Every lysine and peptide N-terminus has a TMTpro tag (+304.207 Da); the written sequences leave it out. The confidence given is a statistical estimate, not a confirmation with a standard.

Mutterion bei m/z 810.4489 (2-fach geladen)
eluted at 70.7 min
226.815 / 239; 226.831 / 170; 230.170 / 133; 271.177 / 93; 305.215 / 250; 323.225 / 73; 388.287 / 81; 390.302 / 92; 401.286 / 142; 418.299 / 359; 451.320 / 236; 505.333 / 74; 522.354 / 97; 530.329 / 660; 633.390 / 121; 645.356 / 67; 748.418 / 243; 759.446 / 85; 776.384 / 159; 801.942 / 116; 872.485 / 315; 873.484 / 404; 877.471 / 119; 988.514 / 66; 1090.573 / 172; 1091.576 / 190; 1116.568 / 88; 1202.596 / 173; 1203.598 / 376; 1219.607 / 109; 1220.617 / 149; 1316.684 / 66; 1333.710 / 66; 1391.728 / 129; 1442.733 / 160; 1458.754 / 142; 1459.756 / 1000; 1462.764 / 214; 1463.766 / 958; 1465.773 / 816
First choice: LSQDQVDEILR (99%)
Chemical formula: C63[13C]7H119N17[15N]2O24 | Share of listed intensity explained: 36% | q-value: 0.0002 | Protein match: Bacterial surface antigen (Bd2495, Q6MKB1) | Location: 53-63
Ions assigned:
- 530.329: y4
- 418.299: b1
- 872.485: y7
- 305.215: cleaved tag
- 748.418: b4
- 1091.576: b7 13C
- 1202.596: y10
- 1090.573: b7
- 1220.617: b8 13C
- 401.286: y3
- 633.390: b3
- 801.942: precursor-NH3(2+)
- 1219.607: b8
- 271.177: y2-NH3
- 390.302: a1
- 505.333: b2
- 645.356: y5

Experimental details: Sample source (organism): Bdellovibrio bacteriovorus HD100. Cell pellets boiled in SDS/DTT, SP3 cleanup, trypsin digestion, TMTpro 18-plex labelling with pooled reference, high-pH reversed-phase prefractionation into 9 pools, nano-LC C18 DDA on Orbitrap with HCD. Sample conditions: strain: HD100 and K-12 MG1655; material: cell pellet; genotype: wild type; medium: Ca/HEPES buffer. Proteolysis: trypsin. Spectra were acquired on Orbitrap Fusion Lumos.